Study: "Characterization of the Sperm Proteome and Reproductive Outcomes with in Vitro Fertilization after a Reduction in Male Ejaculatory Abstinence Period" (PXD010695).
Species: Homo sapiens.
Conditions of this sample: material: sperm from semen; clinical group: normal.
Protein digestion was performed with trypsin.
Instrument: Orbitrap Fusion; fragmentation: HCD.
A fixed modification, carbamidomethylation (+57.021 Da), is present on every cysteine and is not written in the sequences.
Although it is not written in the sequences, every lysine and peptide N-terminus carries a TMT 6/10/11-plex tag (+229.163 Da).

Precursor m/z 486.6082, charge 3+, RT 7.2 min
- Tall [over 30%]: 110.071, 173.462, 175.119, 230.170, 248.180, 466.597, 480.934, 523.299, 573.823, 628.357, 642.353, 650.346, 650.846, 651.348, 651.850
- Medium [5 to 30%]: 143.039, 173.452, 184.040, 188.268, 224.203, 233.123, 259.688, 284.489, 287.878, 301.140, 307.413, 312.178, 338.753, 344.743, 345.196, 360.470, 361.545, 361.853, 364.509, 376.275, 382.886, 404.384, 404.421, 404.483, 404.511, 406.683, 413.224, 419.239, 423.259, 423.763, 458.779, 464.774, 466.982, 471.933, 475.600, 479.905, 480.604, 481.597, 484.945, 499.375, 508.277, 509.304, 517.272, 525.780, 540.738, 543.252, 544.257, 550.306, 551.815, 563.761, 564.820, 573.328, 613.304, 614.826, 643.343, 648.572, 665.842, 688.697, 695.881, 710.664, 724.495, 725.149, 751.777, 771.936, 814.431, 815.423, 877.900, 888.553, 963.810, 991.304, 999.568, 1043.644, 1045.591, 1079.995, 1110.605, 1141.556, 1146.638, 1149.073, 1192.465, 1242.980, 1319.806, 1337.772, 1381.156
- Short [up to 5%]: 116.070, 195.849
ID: EKEAETHR
Confidence: very high, 98%
Chemical formula: C56[13C]8H106N16[15N]2O20 | Share of listed intensity explained: 28% | Backbone bonds with an ion: 6 of 7 | Taxon: Homo sapiens | Stretches of unproven order: K2-E3
Fragment ions: 175.119 is y1, 312.178 is y2, 413.224 is y3, 613.304 is y5, 550.306 is y7 2+, 423.259 is b3 2+, 458.779 is b4 2+, 1045.591 is b5, 523.299 is b5 2+, 1146.638 is b6, 573.823 is b6 2+, 642.353 is b7 2+, 564.820 is b6-H2O 2+, 480.604 is precursor-H2O 3+, 480.934 is precursor-NH3 3+, 110.071 is H immonium, 230.170 is cleaved tag